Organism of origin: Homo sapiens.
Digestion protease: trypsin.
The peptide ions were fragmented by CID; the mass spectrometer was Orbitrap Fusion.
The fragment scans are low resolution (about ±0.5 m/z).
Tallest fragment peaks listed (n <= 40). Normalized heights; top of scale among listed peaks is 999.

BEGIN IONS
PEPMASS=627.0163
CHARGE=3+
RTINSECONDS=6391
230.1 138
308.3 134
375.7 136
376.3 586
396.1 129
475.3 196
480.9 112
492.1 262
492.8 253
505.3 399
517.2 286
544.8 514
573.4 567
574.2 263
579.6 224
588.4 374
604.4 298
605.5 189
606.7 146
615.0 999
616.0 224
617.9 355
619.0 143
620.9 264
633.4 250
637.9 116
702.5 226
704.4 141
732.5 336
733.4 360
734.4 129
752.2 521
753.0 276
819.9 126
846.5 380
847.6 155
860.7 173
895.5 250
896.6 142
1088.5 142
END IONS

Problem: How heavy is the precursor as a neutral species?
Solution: 1878.027 Da, i.e. (m/z − 1.00728) × 3.

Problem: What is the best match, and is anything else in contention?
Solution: (tmt)-LFQVENQSAQEK(tmt) (prob. 99%)

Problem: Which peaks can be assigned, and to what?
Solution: y1 at 376.3, y2 at 505.3, y3 at 633.4, y4 at 704.4, y5^2 at 396.1, y7^2 at 517.2, b5 at 846.5, b6^2 at 480.9, b7 at 1088.5, b7^2 at 544.8, b8^2 at 588.4, b11^2 at 752.2, b9-H2O^2 at 615.0, b5 iso1 at 847.6